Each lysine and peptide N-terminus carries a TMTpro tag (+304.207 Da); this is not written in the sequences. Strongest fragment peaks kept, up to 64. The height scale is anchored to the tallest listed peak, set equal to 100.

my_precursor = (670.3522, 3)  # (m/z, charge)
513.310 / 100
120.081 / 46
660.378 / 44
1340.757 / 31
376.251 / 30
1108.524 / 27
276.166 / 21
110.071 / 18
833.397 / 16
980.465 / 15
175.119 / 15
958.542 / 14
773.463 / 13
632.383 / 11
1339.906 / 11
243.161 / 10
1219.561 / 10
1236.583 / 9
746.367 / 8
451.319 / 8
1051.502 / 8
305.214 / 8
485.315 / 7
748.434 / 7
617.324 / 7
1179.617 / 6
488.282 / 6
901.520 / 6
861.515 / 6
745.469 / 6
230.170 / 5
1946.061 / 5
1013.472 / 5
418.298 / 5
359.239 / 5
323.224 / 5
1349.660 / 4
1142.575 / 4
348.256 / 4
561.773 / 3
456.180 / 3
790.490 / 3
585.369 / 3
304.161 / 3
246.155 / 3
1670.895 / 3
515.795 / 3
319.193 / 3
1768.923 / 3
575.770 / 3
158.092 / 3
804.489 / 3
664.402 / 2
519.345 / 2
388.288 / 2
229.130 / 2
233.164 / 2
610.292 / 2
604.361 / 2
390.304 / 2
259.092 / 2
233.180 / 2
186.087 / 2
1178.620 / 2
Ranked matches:
* AHFLQGAFSEEELAR (confidence 0.99)
Elemental formula: C84[13C]7H138N22[15N]2O27; Precursor mass error: +0.4 ppm; Matched intensity: 71%; Organism: Mus musculus; Observed mass: 2008.035 Da; Order not shown by the fragments: none
Matched peaks:
513.310 / 100 = b2
120.081 / 46 = imm. F
660.378 / 44 = b3
1340.757 / 31 = ?
376.251 / 30 = b1
1108.524 / 27 = y10
276.166 / 21 = ?
110.071 / 18 = imm. H
833.397 / 16 = y7
980.465 / 15 = y8
175.119 / 15 = y1
958.542 / 14 = b6
773.463 / 13 = b4
632.383 / 11 = a3
1339.906 / 11 = ?
243.161 / 10 = ?
1219.561 / 10 = y11-NH3
1236.583 / 9 = y11
746.367 / 8 = y6
451.319 / 8 = ?
1051.502 / 8 = y9
305.214 / 8 = whole tag
485.315 / 7 = a2
748.434 / 7 = ?
617.324 / 7 = y5
1179.617 / 6 = ?
488.282 / 6 = y4
901.520 / 6 = b5
861.515 / 6 = ?
745.469 / 6 = a4
230.170 / 5 = ?
1946.061 / 5 = ?
1013.472 / 5 = ?
418.298 / 5 = ?
359.239 / 5 = y3
323.224 / 5 = ?
1349.660 / 4 = y12
1142.575 / 4 = ?
348.256 / 4 = a1
561.773 / 3 = ?
456.180 / 3 = ?
790.490 / 3 = ?
585.369 / 3 = ?
304.161 / 3 = ?
246.155 / 3 = y2
1670.895 / 3 = ?
515.795 / 3 = ?
319.193 / 3 = ?
1768.923 / 3 = ?
575.770 / 3 = ?
158.092 / 3 = y1-NH3
804.489 / 3 = ?
664.402 / 2 = ?
519.345 / 2 = ?
388.288 / 2 = ?
229.130 / 2 = y2-NH3
233.164 / 2 = ?
610.292 / 2 = ?
604.361 / 2 = ?
390.304 / 2 = ?
259.092 / 2 = int EE
233.180 / 2 = ?
186.087 / 2 = int QG
1178.620 / 2 = ?

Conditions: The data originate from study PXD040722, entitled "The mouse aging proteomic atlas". Sample species: Mus musculus. Conditions of this sample: strain: C57BL/6J; genotype: wild type; mixed in run: ages 6, 15, 24 and 30 months. Protein cleavage by trypsin. Recorded on Orbitrap Fusion Lumos.